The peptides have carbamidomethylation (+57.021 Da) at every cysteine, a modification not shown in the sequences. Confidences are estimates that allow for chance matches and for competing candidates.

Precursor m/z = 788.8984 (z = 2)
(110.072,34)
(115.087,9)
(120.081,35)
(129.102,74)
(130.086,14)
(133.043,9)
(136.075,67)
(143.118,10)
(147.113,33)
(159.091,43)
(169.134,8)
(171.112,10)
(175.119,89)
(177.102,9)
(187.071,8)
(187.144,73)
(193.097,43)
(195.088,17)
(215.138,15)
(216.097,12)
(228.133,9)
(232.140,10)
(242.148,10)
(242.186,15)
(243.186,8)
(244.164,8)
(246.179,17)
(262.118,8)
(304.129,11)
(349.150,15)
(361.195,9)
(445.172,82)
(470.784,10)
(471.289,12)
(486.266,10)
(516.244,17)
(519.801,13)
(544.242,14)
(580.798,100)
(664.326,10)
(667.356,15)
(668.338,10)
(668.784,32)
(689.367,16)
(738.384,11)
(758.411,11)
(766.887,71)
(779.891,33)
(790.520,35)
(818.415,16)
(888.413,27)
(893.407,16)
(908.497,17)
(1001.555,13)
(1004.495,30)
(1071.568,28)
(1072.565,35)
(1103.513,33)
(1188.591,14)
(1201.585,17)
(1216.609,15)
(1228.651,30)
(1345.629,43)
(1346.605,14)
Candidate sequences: {"TISDRWESQLWR": "high, 99%"}
Modified residues: none
Theoretical neutral mass: 1575.7794 Da
Mass error: +1.8 ppm
Protein match: RPA-related protein RADX (RADX, Q6NSI4)
Species: Homo sapiens
Residues whose order the peaks leave open: S3-D4, S8-Q9
Peak identities: 159.091 [immonium W], 175.119 [y1], 187.144 [a2], 215.138 [b2], 361.195 [y2], 580.798 [y8^2+], 689.367 [y5], 738.384 [y11^2+], 779.891 [p-18^2+], 818.415 [y6], 888.413 [b7], 1004.495 [y7], 1103.513 [b9], 1216.609 [b10], 1345.629 [y10-17]

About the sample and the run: The biological source of the sample is Homo sapiens. Protein digestion was performed with trypsin. Fragment spectra were generated by HCD and measured on Q Exactive HF.